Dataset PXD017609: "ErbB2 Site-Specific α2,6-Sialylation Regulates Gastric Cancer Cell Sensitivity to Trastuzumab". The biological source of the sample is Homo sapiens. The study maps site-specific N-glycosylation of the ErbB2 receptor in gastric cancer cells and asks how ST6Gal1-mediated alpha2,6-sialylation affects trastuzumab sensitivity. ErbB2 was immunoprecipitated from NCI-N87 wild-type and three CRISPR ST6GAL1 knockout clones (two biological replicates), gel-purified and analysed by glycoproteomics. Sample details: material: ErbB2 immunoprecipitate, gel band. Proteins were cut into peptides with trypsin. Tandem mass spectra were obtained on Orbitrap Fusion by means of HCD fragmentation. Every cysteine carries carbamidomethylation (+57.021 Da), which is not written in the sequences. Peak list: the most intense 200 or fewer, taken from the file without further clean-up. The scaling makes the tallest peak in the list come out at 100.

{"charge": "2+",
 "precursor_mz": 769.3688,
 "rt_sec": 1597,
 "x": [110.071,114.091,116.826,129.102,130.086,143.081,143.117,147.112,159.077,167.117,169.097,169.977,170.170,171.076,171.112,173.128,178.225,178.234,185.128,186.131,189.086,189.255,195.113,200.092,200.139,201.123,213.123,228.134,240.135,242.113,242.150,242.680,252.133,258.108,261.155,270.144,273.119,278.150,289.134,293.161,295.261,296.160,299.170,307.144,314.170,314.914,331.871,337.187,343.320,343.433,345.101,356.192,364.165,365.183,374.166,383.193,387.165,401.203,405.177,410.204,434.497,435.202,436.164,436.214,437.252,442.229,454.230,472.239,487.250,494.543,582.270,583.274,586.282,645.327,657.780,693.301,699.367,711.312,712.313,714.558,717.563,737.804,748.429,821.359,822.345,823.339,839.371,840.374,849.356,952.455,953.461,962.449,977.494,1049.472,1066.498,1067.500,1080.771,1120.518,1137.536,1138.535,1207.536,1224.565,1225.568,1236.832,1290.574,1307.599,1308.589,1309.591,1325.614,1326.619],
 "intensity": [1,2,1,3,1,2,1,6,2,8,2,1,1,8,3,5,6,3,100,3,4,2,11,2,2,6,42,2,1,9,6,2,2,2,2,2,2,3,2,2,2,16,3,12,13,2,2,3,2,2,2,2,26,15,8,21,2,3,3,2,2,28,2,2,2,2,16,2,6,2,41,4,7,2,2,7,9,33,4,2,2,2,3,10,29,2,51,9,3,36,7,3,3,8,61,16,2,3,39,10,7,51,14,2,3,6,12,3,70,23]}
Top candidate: (ac)-AVTSANIQEFAGCK (85%)
PTMs: acetylation on the N-terminus
Chemical formula: C65H104N18O23S
Mass error: -0.8 ppm
Share of listed intensity explained: 87%
Bonds covered: 12 of 13
Taxon: Homo sapiens
Stretches of unproven order: A1-V2
Labelled peaks: 129.102 [y_1-H2O], 130.086 [y_1-NH3], 147.112 [y_1], 159.077 [int SA], 171.076 [int TS-H2O], 173.128 [int VT-CO], 185.128 [a_2], 186.131 [a_2 M+1], 189.086 [int TS], 195.113 [b_2-H2O], 200.139 [int NI-CO], 201.123 [int VT], 213.123 [b_2], 228.134 [int NI], 242.150 [int IQ], 258.108 [int QE], 273.119 [int SAN], 289.134 [y_2-H2O], 296.160 [b_3-H2O], 299.170 [int ANI], 307.144 [y_2], 314.170 [b_3], 356.192 [int NIQ], 364.165 [y_3], 374.166 [int TSAN], 383.193 [b_4-H2O], 387.165 [int QEF-H2O], 401.203 [b_4], 405.177 [int QEF], 435.202 [y_4], 436.164 [int FAGC], 454.230 [b_5-H2O], 472.239 [b_5], 582.270 [y_5], 583.274 [y_5 M+1], 586.282 [b_6], 693.301 [y_6-H2O], 699.367 [b_7], 711.312 [y_6], 712.313 [y_6 M+1], 821.359 [y_7-H2O], 822.345 [y_7-NH3], 839.371 [y_7], 840.374 [y_7 M+1], 952.455 [y_8], 953.461 [y_8 M+1], 1049.472 [y_9-NH3], 1066.498 [y_9], 1067.500 [y_9 M+1], 1120.518 [y_10-NH3], 1137.536 [y_10], 1138.535 [y_10 M+1], 1207.536 [y_11-NH3], 1224.565 [y_11], 1225.568 [y_11 M+1], 1307.599 [y_12-H2O], 1308.589 [y_12-NH3], 1309.591 [y_12-NH3 M+1], 1325.614 [y_12], 1326.619 [y_12 M+1]